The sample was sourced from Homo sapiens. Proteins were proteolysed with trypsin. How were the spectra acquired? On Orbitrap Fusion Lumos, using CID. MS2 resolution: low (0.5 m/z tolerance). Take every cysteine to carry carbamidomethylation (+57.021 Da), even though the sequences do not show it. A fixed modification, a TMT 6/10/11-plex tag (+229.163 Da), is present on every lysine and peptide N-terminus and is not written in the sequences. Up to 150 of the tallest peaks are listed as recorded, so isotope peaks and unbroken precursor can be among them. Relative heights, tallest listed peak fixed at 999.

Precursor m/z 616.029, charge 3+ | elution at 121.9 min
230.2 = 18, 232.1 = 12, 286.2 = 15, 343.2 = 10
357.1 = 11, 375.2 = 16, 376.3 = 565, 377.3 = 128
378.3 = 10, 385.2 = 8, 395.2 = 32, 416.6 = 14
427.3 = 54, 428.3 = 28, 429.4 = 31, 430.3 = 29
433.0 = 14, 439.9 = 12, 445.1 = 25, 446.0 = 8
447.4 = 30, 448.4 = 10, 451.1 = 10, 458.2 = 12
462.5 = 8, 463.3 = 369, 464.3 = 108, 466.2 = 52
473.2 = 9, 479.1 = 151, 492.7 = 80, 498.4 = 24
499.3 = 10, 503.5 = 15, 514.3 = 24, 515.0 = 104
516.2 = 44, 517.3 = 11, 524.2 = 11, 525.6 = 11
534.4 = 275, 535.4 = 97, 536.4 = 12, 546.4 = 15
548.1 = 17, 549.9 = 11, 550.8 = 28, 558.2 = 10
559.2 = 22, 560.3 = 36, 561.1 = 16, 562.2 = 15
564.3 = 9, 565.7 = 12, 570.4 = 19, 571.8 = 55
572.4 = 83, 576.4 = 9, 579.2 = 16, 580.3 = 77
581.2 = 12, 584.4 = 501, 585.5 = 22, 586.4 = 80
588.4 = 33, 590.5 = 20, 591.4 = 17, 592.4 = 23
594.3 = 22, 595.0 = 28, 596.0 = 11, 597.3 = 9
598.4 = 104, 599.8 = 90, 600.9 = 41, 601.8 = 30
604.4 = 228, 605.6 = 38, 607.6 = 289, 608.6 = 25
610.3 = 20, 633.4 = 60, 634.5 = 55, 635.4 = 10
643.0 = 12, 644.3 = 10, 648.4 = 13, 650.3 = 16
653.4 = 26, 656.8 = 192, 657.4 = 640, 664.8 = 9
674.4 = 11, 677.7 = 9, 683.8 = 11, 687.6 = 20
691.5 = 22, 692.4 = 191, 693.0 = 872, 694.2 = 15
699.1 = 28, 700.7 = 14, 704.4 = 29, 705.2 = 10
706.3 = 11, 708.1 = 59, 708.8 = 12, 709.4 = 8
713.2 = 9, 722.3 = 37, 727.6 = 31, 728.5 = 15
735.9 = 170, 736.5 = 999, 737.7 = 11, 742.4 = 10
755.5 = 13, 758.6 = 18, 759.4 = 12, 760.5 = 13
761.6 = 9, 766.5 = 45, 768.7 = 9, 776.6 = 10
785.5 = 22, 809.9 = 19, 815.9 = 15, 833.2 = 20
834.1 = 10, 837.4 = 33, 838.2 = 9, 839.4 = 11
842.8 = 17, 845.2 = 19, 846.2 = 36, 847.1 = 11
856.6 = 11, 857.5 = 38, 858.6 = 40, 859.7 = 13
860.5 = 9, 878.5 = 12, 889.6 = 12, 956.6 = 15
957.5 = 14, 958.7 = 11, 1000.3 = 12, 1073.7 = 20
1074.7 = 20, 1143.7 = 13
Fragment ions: 376.3 y1 +K, 463.3 y2 +S, 534.4 y3 +A, 633.4 y4 +V, 704.4 y5 +A, 857.5 b6, 479.1 b7++ +V, 514.3 b8++ +A, 607.6 b10++ +DA, 656.8 b11++ +V, 692.4 b12++ +A, 735.9 b13++ +S, 598.4 b10-H2O++, 377.3 y1 isotope, 464.3 y2 isotope, 535.4 y3 isotope, 705.2 y5 isotope
First choice: TLENAVVADAVASK
Reliability: 99%
Chemical formula: C75[13C]8H142N18[15N]2O26
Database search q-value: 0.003
Source protein: Diacylglycerol kinase eta (DGKH, Q86XP1)
Location: 533-546